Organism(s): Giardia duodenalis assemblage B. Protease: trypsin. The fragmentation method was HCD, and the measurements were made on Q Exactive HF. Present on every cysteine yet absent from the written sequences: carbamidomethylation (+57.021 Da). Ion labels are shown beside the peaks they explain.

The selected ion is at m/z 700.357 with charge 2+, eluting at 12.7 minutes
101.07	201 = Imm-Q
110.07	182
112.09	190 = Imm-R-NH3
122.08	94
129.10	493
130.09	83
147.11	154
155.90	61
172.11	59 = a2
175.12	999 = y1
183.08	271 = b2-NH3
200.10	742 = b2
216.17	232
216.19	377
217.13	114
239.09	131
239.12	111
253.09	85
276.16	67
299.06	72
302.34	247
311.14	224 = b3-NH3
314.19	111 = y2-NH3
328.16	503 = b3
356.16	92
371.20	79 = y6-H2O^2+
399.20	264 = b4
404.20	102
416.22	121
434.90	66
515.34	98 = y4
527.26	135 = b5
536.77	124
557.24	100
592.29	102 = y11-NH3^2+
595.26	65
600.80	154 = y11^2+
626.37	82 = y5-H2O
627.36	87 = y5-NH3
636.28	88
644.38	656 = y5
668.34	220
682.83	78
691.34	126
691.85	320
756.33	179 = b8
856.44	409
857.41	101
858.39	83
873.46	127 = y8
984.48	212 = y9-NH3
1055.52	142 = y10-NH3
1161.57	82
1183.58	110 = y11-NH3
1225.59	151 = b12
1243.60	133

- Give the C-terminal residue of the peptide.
  That is arginine (R).

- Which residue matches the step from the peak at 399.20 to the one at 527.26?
  gap=128.06; residue=glutamine (Q); residue mass=128.06

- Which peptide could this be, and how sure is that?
  AQQAQGGDEAIRR, very high

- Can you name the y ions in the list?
  y1, y4, y5, y8 and y11.

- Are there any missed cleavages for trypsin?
  1, located after R12.

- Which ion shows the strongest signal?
  The annotation at m/z 175.12 is y1, which stands for the last residue (R), charge 1+.

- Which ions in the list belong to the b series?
  b2, b3, b4, b5, b8 and b12.